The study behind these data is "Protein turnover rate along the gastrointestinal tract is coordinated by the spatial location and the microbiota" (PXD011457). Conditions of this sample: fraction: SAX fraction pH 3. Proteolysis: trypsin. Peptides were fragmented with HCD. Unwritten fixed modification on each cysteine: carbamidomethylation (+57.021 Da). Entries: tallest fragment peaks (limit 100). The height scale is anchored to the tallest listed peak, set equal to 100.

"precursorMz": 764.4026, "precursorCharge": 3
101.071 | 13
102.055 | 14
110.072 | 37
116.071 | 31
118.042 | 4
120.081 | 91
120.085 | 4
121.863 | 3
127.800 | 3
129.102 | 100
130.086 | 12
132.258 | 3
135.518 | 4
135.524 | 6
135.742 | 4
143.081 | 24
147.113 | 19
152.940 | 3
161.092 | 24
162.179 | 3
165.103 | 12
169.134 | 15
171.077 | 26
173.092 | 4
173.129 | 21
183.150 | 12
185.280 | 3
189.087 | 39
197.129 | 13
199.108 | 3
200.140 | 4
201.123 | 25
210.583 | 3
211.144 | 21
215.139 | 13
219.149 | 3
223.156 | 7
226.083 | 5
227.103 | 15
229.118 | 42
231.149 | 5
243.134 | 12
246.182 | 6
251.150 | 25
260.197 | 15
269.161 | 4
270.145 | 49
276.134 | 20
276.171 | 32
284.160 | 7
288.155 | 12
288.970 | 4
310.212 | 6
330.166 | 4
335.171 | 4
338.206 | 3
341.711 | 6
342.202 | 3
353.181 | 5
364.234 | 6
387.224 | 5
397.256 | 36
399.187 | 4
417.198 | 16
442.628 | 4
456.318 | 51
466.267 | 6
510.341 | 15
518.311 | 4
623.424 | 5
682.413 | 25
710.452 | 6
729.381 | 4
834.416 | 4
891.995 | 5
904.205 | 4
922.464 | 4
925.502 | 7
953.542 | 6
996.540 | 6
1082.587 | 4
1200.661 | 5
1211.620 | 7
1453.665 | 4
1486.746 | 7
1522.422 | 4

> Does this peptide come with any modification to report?
No, none.

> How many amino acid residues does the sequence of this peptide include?
Number of residues: 19.

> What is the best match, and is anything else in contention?
STVEIFKFQEEENSLLHLK
Estimated probability: 99%

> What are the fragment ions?
y_1-H2O 129.102 | imm(F) 120.081 | b_3-H2O 270.145 | b_2 189.087 | imm(H) 110.072 | y_3 397.256 | b_2-H2O 171.077 | a_2 161.092 | y_1 147.113 | b_4 417.198 | y_2 260.197 | y_4 510.341 | imm(E) 102.055 | imm(Q) 101.071 | y_1-NH3 130.086 | b_3 288.155 | y_12 1486.746 | y_10 1211.620 | int(LLH) 364.234 | y_6 710.452 | y_8 953.542 | y_5 623.424 | y_9 1082.587 | b_4-H2O 399.187 | int(TVE) 330.166 | int(VEI) 342.202
Probable second peptide in the scan: IKKPLDFETQPVSSIVFQAENPEPLVK [z=4] - y_2 246.182 | y_4 456.318 | y_6 682.413 | y_8 925.502 | y_9 996.540 | b_10 1200.661